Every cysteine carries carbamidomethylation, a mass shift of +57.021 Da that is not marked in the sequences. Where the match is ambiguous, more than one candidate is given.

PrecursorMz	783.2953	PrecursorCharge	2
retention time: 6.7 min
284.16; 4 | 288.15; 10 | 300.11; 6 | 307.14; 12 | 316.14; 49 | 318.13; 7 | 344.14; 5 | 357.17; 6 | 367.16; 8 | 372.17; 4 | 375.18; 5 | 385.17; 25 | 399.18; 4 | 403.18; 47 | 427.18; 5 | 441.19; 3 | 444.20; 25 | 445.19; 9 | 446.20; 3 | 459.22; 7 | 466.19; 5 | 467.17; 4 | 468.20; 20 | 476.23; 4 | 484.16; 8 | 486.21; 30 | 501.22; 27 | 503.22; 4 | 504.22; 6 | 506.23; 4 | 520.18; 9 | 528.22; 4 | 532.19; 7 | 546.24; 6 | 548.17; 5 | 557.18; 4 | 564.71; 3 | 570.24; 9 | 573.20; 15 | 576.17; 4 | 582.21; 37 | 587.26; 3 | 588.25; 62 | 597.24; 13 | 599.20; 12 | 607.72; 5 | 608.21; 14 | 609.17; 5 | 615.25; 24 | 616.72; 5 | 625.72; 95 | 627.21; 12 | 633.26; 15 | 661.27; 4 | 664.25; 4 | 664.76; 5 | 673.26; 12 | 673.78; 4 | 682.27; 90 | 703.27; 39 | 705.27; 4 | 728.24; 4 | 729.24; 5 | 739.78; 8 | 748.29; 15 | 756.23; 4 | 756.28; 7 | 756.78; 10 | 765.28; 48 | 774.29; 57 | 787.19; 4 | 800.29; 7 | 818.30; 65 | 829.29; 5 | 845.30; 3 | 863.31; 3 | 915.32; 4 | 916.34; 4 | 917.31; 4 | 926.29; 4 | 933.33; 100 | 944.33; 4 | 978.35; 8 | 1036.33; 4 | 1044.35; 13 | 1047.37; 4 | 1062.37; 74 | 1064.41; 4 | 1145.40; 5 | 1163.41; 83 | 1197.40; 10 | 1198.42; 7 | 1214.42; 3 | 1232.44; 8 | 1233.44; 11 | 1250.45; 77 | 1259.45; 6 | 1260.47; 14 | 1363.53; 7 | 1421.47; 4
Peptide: SDLSTEDDDSGHCK 99%
Bonds covered: 12 of 13; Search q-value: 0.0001; Termini: one end was not made by the enzyme
Marked peaks: y2 (307.14); y3 (444.20); y4 (501.22); y5 (588.25); y6 (703.27); y7 (818.30); y8 (933.33); y8(2+) (467.17); y9 (1062.37); y10 (1163.41); y10(2+) (582.21); y11 (1250.45); y11(2+) (625.72); y12 (1363.53); y12(2+) (682.27); y13(2+) (739.78); b3 (316.14); b4 (403.18); b5 (504.22); b6 (633.26); b7 (748.29); b8 (863.31); b9 (978.35); b12 (1259.45); y5-H2O (570.24); y7-H2O (800.29); y8-H2O (915.32); y9-H2O (1044.35); y10-H2O (1145.40); y10-H2O(2+) (573.20); y11-H2O (1232.44); y11-H2O(2+) (616.72); y12-H2O(2+) (673.26); b4-H2O (385.17); b5-H2O (486.21); b6-H2O (615.25); b8-H2O (845.30); b10-H2O (1047.37); a3 (288.15); a5 (476.23); parent-H2O(2+) (774.29); y11-H2O M+1 (1233.44)

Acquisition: Sample conditions: organism: Macaca fascicularis; material: sperm. The sample was digested using trypsin. The mass spectrometer was timsTOF Pro.